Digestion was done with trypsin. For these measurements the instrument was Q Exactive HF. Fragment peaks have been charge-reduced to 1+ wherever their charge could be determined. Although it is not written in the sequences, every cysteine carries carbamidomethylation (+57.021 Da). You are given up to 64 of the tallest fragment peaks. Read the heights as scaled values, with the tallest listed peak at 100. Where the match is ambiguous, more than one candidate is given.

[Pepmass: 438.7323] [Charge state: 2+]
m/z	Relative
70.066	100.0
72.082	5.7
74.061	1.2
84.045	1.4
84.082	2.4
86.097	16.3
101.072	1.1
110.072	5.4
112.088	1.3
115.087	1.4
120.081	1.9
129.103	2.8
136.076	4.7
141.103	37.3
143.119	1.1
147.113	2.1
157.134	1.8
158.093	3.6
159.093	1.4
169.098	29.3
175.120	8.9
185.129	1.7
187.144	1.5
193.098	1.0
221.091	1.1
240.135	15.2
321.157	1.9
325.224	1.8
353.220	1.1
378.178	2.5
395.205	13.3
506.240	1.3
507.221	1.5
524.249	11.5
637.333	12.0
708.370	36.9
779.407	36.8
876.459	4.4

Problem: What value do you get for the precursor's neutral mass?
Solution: Using (m/z − 1.00728) × 2, the mass is 875.450 Da.

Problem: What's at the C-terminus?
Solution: Arginine, i.e. R.

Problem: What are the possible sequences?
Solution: PAALEGYR (confident)

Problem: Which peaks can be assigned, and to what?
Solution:
175.120  y(1)
395.205  y(3)
524.249  y(4)
637.333  y(5)
708.370  y(6)
779.407  y(7)
169.098  b(2)
240.135  b(3)
353.220  b(4)
158.093  y(1)-NH3
321.157  y(2)-NH3
378.178  y(3)-NH3
506.240  y(4)-H2O
507.221  y(4)-NH3
141.103  a(2)
325.224  a(4)
876.459  precursor
157.134  int AL-CO
185.129  int AL
193.098  int GY-CO
221.091  int GY
70.066  P immonium
84.045  E-H2O immonium
86.097  L/I immonium
112.088  R-NH3 immonium
136.076  Y immonium

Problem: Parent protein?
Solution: DUF885 domain-containing protein (SRIMR7_37235, A0ABY3ZEA7), residues 143 to 150.